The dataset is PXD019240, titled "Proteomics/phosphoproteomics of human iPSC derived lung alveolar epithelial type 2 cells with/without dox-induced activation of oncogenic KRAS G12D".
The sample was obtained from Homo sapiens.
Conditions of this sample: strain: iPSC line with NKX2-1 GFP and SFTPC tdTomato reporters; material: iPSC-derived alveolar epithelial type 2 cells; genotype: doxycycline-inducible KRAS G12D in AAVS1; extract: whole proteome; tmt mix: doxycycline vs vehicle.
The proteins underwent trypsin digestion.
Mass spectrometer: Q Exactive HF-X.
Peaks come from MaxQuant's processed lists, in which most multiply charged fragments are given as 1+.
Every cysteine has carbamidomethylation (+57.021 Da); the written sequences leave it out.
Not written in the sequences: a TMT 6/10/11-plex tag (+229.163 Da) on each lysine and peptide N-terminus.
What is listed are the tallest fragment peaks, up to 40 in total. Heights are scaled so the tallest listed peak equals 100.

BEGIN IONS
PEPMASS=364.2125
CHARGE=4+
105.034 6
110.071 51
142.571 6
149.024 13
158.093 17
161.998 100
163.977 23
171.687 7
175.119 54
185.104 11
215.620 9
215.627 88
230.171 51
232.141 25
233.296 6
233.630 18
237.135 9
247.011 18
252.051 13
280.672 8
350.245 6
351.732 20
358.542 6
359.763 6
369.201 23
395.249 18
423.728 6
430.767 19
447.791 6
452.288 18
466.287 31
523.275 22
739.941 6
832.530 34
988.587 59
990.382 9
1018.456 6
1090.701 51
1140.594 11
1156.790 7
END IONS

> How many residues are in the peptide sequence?
Number of residues: 10.

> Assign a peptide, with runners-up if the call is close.
KDSAAGPHGR - 99%

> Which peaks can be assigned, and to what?
y1 175.119; y2 232.141; y3 369.201; y3²⁺ 185.104; y4²⁺ 233.630; y5 523.275; b2²⁺ 351.732; b3²⁺ 395.249; b4²⁺ 430.767; b5²⁺ 466.287; b6 988.587; y1-NH3 158.093; imm(H) 110.071; cleaved tag 230.171

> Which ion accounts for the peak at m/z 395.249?
The peak at m/z 395.249 is the ion b3²⁺, which here means the first 3 residues (KDS), charge 2+.

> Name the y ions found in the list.
y1, y2, y3, y4 and y5.